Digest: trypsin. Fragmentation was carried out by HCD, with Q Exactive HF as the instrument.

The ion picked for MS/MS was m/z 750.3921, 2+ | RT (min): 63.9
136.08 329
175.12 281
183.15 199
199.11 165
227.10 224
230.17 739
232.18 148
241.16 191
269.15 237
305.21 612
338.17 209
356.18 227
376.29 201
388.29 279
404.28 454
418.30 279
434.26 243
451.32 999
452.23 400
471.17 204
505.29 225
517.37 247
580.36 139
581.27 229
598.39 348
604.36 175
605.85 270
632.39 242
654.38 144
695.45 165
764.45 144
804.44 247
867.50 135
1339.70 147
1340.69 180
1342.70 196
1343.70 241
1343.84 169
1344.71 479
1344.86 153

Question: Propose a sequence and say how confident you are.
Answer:
1) [TMTpro]-LVSWEEGGYR: 99%

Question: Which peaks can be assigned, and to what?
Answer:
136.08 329 imm. Y
175.12 281 y1
183.15 199 ?
199.11 165 ?
227.10 224 ?
230.17 739 ?
232.18 148 ?
241.16 191 ?
269.15 237 ?
305.21 612 intact tag
338.17 209 ?
356.18 227 ?
376.29 201 ?
388.29 279 ?
404.28 454 ?
418.30 279 b1
434.26 243 ?
451.32 999 ?
452.23 400 y4
471.17 204 ?
505.29 225 ?
517.37 247 b2
580.36 139 ?
581.27 229 y5
598.39 348 ?
604.36 175 ?
605.85 270 ?
632.39 242 ?
654.38 144 ?
695.45 165 ?
764.45 144 ?
804.44 247 ?
867.50 135 ?
1339.70 147 ?
1340.69 180 ?
1342.70 196 ?
1343.70 241 ?
1343.84 169 ?
1344.71 479 ?
1344.86 153 ?

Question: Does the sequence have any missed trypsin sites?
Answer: No missed cleavages.

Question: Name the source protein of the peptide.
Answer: Long chain acyl-CoA synthetase 8 (LACS8, Q9SJD4), residues 509 to 518 (not unique: other genes encoding it, 2).

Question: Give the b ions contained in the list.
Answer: b1 and b2.

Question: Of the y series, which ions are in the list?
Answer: y1, y4 and y5.